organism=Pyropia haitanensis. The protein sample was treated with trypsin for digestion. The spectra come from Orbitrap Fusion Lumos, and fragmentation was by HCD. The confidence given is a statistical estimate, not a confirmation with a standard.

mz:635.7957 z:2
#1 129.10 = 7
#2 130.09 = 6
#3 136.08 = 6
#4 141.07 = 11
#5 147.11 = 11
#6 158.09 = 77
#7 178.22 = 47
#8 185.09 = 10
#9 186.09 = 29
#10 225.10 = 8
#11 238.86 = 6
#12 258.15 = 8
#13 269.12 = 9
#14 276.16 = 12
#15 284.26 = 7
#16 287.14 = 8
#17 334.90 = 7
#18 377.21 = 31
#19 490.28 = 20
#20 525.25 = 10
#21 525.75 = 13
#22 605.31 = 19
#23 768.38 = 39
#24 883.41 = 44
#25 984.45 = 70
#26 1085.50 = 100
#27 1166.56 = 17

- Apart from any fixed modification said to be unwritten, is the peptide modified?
  No, nothing to report.

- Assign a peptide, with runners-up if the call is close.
  NATTDYDLTEK
Certainty: secure

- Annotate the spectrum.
  147.11: y1
276.16: y2
377.21: y3
490.28: y4
605.31: y5
768.38: y6
883.41: y7
984.45: y8
1085.50: y9
186.09: b2
287.14: b3
129.10: y1-H2O
130.09: y1-NH3
258.15: y2-H2O
269.12: b3-H2O
158.09: a2
136.08: Y immonium

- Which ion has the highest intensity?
  m/z 1085.50 is labelled y9, which refers to the last 9 residues (TTDYDLTEK), charge 1+.